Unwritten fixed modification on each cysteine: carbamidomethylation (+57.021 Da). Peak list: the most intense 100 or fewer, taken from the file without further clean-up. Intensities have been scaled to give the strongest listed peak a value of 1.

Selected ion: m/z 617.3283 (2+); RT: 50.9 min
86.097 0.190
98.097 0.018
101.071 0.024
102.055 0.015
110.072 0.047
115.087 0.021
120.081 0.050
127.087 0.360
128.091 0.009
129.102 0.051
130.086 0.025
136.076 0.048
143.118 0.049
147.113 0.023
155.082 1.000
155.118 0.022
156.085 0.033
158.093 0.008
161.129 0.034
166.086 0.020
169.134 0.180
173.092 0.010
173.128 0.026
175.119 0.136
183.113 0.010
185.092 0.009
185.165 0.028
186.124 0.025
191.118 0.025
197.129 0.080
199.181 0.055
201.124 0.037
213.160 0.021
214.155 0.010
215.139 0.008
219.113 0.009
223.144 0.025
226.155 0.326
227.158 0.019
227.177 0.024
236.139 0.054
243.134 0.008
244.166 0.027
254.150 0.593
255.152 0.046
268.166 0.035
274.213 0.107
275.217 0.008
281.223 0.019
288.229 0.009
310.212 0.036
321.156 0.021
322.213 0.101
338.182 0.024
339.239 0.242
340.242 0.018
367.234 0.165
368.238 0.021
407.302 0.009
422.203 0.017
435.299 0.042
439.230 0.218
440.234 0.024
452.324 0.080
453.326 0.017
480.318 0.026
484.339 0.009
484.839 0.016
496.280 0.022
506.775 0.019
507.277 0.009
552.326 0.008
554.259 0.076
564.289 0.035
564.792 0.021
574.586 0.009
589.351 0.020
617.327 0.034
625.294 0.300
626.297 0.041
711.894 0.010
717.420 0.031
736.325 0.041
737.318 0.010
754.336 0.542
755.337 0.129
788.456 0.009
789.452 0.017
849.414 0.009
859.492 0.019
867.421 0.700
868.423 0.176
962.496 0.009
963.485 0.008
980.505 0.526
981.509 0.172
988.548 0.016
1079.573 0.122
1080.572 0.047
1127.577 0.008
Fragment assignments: 175.119 is y1 +R | 338.182 is y2 +Y | 439.230 is y3 +T | 554.259 is y4 +N[+0.9840] | 625.294 is y5 +A | 754.336 is y6 +E | 867.421 is y7 +L | 980.505 is y8 +L | 1079.573 is y9 +V | 155.082 is b2 +GP | 254.150 is b3 +V | 367.234 is b4 +L | 480.318 is b5 +L | 158.093 is y1-NH3 | 321.156 is y2-NH3 | 422.203 is y3-NH3 | 736.325 is y6-H2O | 849.414 is y7-H2O | 962.496 is y8-H2O | 963.485 is y8-NH3 | 236.139 is b3-H2O | 127.087 is a2 | 226.155 is a3 | 339.239 is a4 | 452.324 is a5 | 617.327 is prec^2 | 169.134 is int PV-CO | 185.165 is int VL-CO | 197.129 is int PV | 199.181 is int LL-CO | 213.160 is int VL | 215.139 is int LE-CO | 227.177 is int LL | 243.134 is int LE | 310.212 is int PVL | 86.097 is imm(L/I) | 102.055 is imm(E) | 136.076 is imm(Y) | 128.091 is a2 isotope | 156.085 is b2 isotope | 227.158 is a3 isotope | 255.152 is b3 isotope | 340.242 is a4 isotope | 368.238 is b4 isotope | 440.234 is y3 isotope | 453.326 is a5 isotope | 626.297 is y5 isotope | 755.337 is y6 isotope | 868.423 is y7 isotope | 981.509 is y8 isotope | 1080.572 is y9 isotope
Call: GPVLLEAN[+0.9840]TYR
Confidence: firm, 99%
PTMs: deamidation on N8; Precursor mass error: +1.6 ppm; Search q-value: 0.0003; Source protein: Pyruvate dehydrogenase E1 component subunit alpha (pdhA, Q1D8Y8); Position in protein: 247-257; Organism: Myxococcus xanthus; Neutral mass: 1232.642 Da; Order not fixed by the main ion series: G1-P2

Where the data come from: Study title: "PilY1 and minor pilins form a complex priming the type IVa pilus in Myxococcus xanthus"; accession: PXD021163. organism=Myxococcus xanthus DK 1622. Sample details: strain: DK1622 derivative. The peptides result from digestion with trypsin. The peptides were measured on Q Exactive.